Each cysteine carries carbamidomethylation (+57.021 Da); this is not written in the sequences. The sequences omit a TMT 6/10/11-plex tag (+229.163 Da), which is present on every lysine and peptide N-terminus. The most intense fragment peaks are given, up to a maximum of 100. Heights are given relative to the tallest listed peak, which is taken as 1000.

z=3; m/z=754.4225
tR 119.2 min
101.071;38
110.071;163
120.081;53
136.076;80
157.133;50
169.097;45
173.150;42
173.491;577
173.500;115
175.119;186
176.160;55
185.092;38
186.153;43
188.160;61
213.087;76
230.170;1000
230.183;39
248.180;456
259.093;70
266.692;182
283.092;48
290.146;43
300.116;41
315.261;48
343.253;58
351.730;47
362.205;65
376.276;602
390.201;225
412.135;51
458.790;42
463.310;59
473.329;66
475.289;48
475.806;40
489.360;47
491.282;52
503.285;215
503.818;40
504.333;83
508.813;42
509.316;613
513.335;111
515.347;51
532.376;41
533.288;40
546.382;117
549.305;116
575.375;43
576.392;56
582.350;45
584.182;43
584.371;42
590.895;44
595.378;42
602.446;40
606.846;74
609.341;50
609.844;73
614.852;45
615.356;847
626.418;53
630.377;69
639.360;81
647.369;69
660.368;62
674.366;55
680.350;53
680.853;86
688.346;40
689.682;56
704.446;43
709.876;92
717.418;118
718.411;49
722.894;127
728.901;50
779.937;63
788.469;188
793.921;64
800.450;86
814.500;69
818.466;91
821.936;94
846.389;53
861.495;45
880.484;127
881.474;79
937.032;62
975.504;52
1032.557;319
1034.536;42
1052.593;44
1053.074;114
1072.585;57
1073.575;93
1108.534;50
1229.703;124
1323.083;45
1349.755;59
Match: CILTTVDPDTGVIDRK, probability 99%
Error: -2.0 ppm | Bond coverage: 10 of 15 | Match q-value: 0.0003 | Measured neutral mass: 2260.246 Da | Order taken from the database: V6-D7, P8-D9, G11-D14
Peak labels: 230.170 -> tag ion, 266.692 -> y2++, 362.205 -> a1, 376.276 -> y1, 390.201 -> b1, 458.790 -> y6++, 475.289 -> a2, 503.285 -> b2, 509.316 -> y7++, 515.347 -> y2-NH3, 532.376 -> y2, 549.305 -> y13+++, 606.846 -> y9-NH3++, 615.356 -> y9++, 630.377 -> y3-NH3, 717.418 -> b4, 800.450 -> b5-H2O, 818.466 -> b5, 1032.557 -> b7, 1229.703 -> y9

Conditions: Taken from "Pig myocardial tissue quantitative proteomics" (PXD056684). Biological source: Sus scrofa domesticus. Conditions of this sample: strain: Large White; material: myocardial tissue. Digested with trypsin. The spectra come from Orbitrap Fusion, and fragmentation was by HCD.